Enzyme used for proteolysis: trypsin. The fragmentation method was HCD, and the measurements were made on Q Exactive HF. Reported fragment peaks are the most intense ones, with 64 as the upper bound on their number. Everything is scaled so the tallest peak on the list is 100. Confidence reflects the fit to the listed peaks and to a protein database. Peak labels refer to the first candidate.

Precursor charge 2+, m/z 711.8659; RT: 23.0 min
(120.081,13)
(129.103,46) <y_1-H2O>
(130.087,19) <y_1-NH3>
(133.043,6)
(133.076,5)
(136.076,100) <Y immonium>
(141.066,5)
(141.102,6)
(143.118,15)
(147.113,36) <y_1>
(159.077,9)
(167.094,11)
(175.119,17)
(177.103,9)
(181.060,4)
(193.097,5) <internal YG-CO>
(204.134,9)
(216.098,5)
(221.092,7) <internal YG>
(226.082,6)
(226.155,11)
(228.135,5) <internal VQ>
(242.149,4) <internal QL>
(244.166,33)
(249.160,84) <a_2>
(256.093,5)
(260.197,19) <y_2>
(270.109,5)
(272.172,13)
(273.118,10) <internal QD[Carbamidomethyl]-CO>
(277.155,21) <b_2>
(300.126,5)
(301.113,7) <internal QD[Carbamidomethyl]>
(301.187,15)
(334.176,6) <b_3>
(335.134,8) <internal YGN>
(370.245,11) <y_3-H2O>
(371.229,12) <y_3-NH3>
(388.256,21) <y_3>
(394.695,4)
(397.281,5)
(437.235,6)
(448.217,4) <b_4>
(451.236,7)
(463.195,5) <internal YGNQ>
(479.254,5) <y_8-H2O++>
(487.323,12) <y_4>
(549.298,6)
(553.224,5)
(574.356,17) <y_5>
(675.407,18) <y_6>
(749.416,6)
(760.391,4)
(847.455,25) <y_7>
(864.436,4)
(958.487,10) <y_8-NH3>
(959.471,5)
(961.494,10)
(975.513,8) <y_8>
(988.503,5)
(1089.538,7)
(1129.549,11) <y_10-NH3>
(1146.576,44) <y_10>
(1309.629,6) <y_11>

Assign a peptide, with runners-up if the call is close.
IYGNQD[Carbamidomethyl]TSVQLK
Confidence in the match: 90%

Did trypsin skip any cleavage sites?
Zero missed sites.